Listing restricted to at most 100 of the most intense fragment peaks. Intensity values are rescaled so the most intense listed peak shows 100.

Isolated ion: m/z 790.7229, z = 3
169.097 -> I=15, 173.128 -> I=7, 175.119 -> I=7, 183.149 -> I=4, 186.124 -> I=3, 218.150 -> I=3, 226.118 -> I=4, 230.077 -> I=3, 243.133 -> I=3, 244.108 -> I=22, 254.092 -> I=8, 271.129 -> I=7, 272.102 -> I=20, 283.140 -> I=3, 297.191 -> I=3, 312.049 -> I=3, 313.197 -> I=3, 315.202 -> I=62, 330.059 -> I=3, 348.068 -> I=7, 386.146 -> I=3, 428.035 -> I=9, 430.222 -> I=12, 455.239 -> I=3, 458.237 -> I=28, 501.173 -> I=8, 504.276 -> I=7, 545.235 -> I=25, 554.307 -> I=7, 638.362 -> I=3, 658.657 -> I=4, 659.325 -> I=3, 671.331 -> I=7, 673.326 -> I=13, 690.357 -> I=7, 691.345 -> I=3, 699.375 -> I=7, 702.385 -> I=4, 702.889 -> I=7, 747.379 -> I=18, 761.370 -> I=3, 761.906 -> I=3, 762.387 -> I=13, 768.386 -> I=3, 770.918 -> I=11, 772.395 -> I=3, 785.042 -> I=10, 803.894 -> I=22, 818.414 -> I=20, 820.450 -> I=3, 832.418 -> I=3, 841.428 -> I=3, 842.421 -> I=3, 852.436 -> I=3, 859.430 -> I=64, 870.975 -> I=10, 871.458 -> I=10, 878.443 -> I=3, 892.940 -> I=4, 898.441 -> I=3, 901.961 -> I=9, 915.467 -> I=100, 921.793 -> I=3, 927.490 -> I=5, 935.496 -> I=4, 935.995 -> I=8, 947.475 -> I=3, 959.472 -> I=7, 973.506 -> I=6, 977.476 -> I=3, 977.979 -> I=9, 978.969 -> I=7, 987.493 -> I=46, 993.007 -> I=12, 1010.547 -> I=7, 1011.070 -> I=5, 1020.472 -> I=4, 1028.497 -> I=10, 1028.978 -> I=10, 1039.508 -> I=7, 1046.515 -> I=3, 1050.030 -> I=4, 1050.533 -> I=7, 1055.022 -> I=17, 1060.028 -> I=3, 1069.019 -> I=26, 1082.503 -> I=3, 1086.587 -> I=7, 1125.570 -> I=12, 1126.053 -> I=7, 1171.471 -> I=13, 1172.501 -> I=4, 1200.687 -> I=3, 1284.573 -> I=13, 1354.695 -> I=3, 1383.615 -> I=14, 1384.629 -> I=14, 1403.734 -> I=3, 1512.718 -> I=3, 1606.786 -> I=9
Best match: (+27.99)-GWNDETVHGFLVKPANFDPAK - 0.85
Molecular formula: C109H156N28O32 | Monoisotopic mass: 2369.1440 Da | Precursor mass error: +1.2 ppm | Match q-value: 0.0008 | Organism: Caulobacter vibrioides | Measured neutral mass: 2369.147 Da
Fragment assignments:
218.150 → y2
315.202 → y3
691.345 → y6
762.387 → y7
859.430 → y8
1086.587 → y10
702.385 → y13^2+
770.918 → y14^2+
820.450 → y15^2+
870.975 → y16^2+
935.496 → y17^2+
993.007 → y18^2+
1050.030 → y19^2+
272.102 → b2
386.146 → b3
501.173 → b4
1171.471 → b10
1284.573 → b11
1383.615 → b12
297.191 → y3-H2O
673.326 → y6-H2O
841.428 → y8-H2O
761.906 → y14-H2O^2+
254.092 → b2-H2O
244.108 → a2
785.042 → precursor-NH3^3+
283.140 → internal PAN
455.239 → internal HGFL
545.235 → internal PANFD
935.995 → y17^2+ isotope
1050.533 → y19^2+ isotope
1384.629 → b12 isotope

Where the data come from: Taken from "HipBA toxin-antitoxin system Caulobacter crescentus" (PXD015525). Sample organism: Caulobacter vibrioides NA1000. Experimental condition: strain: NA1000; material: cells; genotype: wild type; time: exponential phase; medium: PYE; extract: SCX fraction, IMAC phosphopeptide enrichment. Protein digestion was performed with trypsin. The spectra come from Q Exactive, and fragmentation was by HCD.